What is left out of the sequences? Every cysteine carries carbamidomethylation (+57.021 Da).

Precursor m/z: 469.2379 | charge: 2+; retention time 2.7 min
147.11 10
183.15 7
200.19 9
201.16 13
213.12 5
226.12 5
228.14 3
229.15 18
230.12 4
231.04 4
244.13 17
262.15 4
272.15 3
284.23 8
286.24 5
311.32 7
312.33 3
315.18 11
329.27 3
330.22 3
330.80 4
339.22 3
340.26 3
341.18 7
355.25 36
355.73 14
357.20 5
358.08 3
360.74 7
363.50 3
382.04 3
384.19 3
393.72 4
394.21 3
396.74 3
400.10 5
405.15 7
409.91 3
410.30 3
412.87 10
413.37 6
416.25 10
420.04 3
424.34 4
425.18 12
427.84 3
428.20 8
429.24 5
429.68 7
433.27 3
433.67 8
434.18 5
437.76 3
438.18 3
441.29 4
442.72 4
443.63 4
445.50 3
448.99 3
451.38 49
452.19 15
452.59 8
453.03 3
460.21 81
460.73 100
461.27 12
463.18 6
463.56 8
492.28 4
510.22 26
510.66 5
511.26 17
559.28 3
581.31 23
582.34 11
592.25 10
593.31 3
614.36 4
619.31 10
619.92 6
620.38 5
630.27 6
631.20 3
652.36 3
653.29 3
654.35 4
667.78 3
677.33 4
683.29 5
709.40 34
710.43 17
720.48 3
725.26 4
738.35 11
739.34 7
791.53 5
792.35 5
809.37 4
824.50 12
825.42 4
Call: IDGAAPEHK
Conf.: confident, 99%
PTMs: none | Elemental formula: C40H64N12O14 | Monoisotopic mass: 936.4665 Da | Backbone bonds with an ion: 7 of 8 | Source protein: Glutaredoxin (AB1Y20_012677, A0AB34ILA8) | Protein positions: 49-57 | Order not fixed by the main ion series: P6-E7
Fragment assignments:
147.11 → y1
201.16 → a2
229.15 → b2
284.23 → y2
286.24 → b3
339.22 → b4-H2O
355.25 → y7++
357.20 → b4
410.30 → b5-H2O
412.87 → y8++
428.20 → b5
460.21 → prec-H2O++
492.28 → y4-H2O
510.22 → y4
581.31 → y5
582.34 → y5 13C
652.36 → y6
654.35 → b7
709.40 → y7
710.43 → y7 13C
824.50 → y8
825.42 → y8 13C

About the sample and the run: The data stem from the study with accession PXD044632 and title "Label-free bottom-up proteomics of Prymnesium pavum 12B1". Taxon: Prymnesium parvum. Recorded for this sample: strain: 12B1; material: lyophilized cell pellet; extract: tryptic peptides (urea/SDS lysate). Digestion was done with trypsin. The mass spectrometer used was Orbitrap Fusion, with CID as the fragmentation method. Low-resolution MS/MS; allow 0.5 m/z on fragment masses.